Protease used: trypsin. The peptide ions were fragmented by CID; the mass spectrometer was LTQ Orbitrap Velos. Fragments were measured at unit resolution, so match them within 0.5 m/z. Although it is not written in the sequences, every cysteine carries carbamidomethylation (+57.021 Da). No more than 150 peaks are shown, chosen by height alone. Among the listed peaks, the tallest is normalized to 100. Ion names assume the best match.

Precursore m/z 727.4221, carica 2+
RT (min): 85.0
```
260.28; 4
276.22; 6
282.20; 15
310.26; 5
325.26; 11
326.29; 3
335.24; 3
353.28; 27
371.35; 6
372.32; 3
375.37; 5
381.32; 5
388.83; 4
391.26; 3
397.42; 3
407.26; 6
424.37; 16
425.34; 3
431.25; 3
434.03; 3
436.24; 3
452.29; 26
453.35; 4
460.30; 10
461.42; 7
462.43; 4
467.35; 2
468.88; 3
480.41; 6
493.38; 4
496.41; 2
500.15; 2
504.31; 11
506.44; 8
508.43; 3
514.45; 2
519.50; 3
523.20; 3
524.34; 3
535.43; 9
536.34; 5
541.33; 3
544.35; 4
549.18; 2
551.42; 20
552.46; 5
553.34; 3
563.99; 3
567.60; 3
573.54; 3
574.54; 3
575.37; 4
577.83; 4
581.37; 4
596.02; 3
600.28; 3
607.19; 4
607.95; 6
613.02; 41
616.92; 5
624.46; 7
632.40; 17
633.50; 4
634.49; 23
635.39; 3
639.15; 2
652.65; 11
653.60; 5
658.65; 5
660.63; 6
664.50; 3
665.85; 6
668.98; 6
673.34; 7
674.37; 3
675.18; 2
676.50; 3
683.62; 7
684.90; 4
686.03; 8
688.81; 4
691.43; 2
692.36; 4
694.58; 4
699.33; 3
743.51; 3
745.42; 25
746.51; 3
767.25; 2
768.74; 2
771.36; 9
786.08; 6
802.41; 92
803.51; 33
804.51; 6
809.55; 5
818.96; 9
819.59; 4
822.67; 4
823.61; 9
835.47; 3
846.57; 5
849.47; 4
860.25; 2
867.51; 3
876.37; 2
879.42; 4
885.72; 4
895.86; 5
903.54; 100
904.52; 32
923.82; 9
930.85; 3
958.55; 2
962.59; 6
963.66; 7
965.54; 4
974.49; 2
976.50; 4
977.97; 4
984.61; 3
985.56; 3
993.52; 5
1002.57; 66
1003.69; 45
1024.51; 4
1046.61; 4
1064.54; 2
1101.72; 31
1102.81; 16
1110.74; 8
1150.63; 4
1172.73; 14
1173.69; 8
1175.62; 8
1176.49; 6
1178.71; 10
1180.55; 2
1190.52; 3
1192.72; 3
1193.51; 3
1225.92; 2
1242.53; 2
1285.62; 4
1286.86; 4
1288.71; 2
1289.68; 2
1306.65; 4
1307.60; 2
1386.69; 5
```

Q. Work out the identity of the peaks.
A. 276.22 [y2+ +TR]; 375.37 [y3+ +V]; 504.31 [y4+ +E]; 632.40 [y5+ +Q]; 745.42 [y6+ +L]; 802.41 [y7+ +G]; 903.54 [y8+ +T]; 1002.57 [y9+ +V]; 1101.72 [y10+ +V]; 1172.73 [y11+ +A]; 282.20 [b3+ +APL]; 353.28 [b4+ +A]; 452.29 [b5+ +V]; 551.42 [b6+ +V]; 1178.71 [b12+]; 984.61 [y9-H2O+]; 985.56 [y9-NH3+]; 335.24 [b4-H2O+]; 691.43 [b8-H2O+]; 325.26 [a4+]; 424.37 [a5+]; 634.49 [b7-H2O+ or y12-H2O++]; 453.35 [b5+ iso1]; 552.46 [b6+ iso1]; 633.50 [y5+ iso1]; 746.51 [y6+ iso1]; 803.51 [y7+ iso1]; 904.52 [y8+ iso1]; 1003.69 [y9+ iso1]; 1102.81 [y10+ iso1]; 1173.69 [y11+ iso1]

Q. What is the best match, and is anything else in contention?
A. APLAVVTGLQEVTR
Match probability: 98%
Other contenders: none

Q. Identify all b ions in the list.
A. b3, b4, b5, b6 and b12.

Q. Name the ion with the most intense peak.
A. The peak at m/z 903.54 is the ion y8+, which here means the last 8 residues (TGLQEVTR), charge 1+.

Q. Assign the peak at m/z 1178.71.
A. Ion: b12+. m/z: 1178.71. Corresponds to the first 12 residues (APLAVVTGLQEV), charge 1+.

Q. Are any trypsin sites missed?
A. Zero missed sites.